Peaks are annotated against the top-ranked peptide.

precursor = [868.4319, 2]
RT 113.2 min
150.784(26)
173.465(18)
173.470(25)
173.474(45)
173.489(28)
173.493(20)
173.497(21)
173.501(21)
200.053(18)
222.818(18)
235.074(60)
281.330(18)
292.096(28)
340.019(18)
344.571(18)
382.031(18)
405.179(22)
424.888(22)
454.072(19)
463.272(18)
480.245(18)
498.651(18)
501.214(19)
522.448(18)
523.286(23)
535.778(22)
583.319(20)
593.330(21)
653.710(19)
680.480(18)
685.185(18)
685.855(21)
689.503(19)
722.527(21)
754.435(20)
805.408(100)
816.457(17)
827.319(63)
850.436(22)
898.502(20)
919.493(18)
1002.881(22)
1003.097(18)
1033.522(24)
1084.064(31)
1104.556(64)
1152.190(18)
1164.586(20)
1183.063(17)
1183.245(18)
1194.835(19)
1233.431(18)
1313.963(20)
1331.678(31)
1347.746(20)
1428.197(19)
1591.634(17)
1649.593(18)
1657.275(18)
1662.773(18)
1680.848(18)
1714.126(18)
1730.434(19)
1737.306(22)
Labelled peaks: 480.25 = y4, 593.33 = y5, 805.41 = y7, 1033.52 = y9, 1104.56 = y10, 1331.68 = y12, 235.07 = b2, 292.10 = b3, 405.18 = b4, 501.21 = b5-18
Sequence: M(+15.99)SGLNLADIPDLDAFK 0.99
Molecular formula: C76H122N18O26S
Calculated mass: 1734.8498 Da
Mass error: -0.3 ppm
Cleavages seen: 8 of 15
Taxon: Chlamydomonas reinhardtii
Measured neutral mass: 1734.849 Da

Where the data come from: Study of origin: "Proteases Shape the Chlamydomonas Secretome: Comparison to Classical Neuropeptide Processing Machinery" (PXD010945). The specimen is from Chlamydomonas reinhardtii. Experimental condition: material: soluble secretome of mating gametes; extract: SDS-PAGE gel slice, tryptic digest. Digestion: trypsin. Instrument of acquisition: Orbitrap Fusion.